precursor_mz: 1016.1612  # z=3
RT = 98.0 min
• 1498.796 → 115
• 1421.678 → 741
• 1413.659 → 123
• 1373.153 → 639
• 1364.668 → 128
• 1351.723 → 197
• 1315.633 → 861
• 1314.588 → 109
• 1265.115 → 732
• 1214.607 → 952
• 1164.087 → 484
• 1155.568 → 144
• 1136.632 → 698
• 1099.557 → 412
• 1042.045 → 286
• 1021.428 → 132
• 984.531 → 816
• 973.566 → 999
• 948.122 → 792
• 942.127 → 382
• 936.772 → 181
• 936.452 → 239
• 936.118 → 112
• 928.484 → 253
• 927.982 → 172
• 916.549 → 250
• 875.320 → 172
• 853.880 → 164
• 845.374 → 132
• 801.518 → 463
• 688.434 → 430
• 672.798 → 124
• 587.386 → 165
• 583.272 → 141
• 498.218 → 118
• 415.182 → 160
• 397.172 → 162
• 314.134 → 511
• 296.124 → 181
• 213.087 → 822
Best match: GFPDTTTEDDIRAEFSQYGDITSVILR, probability 99%
Mods: none
Chemical formula: C133H204N34O48
Calculated monoisotopic mass: 3045.4567 Da
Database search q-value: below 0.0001
Species: Ectocarpus siliculosus
Precursor neutral mass: 3045.462 Da
Order taken from the database: G1-F2, R12-E14, S16-Q17, S23-R27
Explained peaks:
  973.566 y9
  1214.607 y21^2
  1315.633 y23^2
  213.087 int. PD
  984.531 y17^2
  948.122 y25^3
  1421.678 y25^2
  1265.115 y22^2
  1136.632 y10
  1373.153 y24^2
  314.134 int. PDT
  1164.087 y20^2
  801.518 y7
  688.434 y6
  1099.557 y19^2
  1042.045 y18^2
  928.484 y16^2 M+1
  916.549 y8
  1351.723 y12
  296.124 int. PDT-H2O
  927.982 y16^2
  587.386 y5
  415.182 int. PDTT
  1155.568 y20-NH3^2
  1364.668 y24-NH3^2
  1498.796 y13
  1314.588 b24-H2O^2

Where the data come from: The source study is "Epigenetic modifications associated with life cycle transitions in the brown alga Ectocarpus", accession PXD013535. Organism of origin: Ectocarpus siliculosus. Recorded for this sample: strain: Ec32; material: histones from isolated nuclei; extract: acid-extracted histones, SDS-PAGE gel band, protease digest. Proteins were proteolysed with trypsin. The measurements used Q Exactive HF-X as the mass spectrometer and HCD for fragmentation.